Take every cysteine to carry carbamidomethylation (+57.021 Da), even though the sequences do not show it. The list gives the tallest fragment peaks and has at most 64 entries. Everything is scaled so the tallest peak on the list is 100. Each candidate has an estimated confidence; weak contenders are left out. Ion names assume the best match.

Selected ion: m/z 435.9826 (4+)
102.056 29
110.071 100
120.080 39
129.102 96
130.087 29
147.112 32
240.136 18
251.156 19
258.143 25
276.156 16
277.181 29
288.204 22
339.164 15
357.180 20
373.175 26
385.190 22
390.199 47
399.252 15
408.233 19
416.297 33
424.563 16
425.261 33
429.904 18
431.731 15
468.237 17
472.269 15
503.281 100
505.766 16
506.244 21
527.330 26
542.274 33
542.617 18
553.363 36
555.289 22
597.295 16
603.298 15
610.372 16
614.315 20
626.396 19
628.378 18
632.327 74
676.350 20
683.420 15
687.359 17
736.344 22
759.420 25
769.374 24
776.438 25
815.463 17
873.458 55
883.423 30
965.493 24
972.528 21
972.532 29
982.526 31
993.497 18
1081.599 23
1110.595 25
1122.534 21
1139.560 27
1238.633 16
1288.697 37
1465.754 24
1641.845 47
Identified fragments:
147.112 → y1
276.156 → y2
390.199 → y3
503.281 → y4
632.327 → y5
769.374 → y6
385.190 → y6^2
883.423 → y7
1641.845 → y13
626.396 → b5
972.528 → b8
555.289 → b9^2
1238.633 → b10
676.350 → b11^2
1465.754 → b12
129.102 → y1-H2O
130.087 → y1-NH3
258.143 → y2-H2O
373.175 → y3-NH3
614.315 → y5-H2O
431.731 → parent-NH3^4
527.330 → KRLE internal
102.056 → E immonium
110.071 → H immonium
Candidate sequences: {"VKRLETMNHELNEK": "99%"}
Calculated monoisotopic mass: 1739.8989 Da
Precursor mass error: +1.4 ppm
Share of listed intensity explained: 49%
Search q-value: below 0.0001
Observed mass: 1739.901 Da

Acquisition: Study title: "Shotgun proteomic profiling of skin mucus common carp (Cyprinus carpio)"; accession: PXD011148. Sampled organism(s): Cyprinus carpio. Cleaved with trypsin. Spectrometer: TripleTOF 5600.